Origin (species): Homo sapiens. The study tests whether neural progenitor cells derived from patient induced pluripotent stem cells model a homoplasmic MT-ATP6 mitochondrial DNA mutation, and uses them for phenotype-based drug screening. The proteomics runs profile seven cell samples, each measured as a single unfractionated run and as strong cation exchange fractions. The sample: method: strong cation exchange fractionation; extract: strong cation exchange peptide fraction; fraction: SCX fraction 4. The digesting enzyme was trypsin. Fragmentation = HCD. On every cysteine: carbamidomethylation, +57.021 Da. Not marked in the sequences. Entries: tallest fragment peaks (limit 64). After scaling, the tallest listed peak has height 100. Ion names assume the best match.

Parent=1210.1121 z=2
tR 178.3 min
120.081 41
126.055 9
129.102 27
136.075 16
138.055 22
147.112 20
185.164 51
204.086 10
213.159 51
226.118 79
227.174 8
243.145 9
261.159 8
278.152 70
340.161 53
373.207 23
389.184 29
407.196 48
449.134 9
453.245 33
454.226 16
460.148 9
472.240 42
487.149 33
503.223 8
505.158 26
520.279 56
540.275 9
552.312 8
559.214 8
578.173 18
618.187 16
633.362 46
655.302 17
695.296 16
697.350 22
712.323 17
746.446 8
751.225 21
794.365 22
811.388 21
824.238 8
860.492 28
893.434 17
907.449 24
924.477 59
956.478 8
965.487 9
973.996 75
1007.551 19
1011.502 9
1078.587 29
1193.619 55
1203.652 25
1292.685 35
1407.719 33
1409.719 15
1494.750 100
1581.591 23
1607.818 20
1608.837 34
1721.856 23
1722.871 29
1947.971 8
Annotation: imm(F) at 120.08, y1-H2O+ at 129.10, y1+ at 147.11, a2+ at 185.16, b2+ at 213.16, internal-PQ at 226.12, internal-LL at 227.17, y2+ at 278.15, internal-PQN at 340.16, y3-H2O+ at 389.18, y3+ at 407.20, internal-PQNL at 453.25, b5-H2O+ at 454.23, b5+ at 472.24, y4+ at 520.28, internal-PQNLS at 540.28, y5+ at 633.36, internal-PQNLSD at 655.30, b7+ at 697.35, y6+ at 746.45, b8-NH3+ at 794.37, b8+ at 811.39, y7+ at 860.49, b9-NH3+ at 907.45, b9+ at 924.48, y17-NH3++ at 965.49, y17++ at 974.00, y8+ at 1007.55, b10+ at 1011.50, y9+ at 1078.59, y10+ at 1193.62, y11+ at 1292.69, y12+ at 1407.72, y13+ at 1494.75, y14+ at 1607.82, y15+ at 1721.86, y15+ iso1 at 1722.87
Call: VLSGDPQNLSDVDAFNLLLEMK at M+1 (confidence 90%)
Modified residues: none; Calculated mass: 2417.2148 Da; Bonds covered: 17 of 21; Neutral mass: 2418.210 Da (M+1 peak)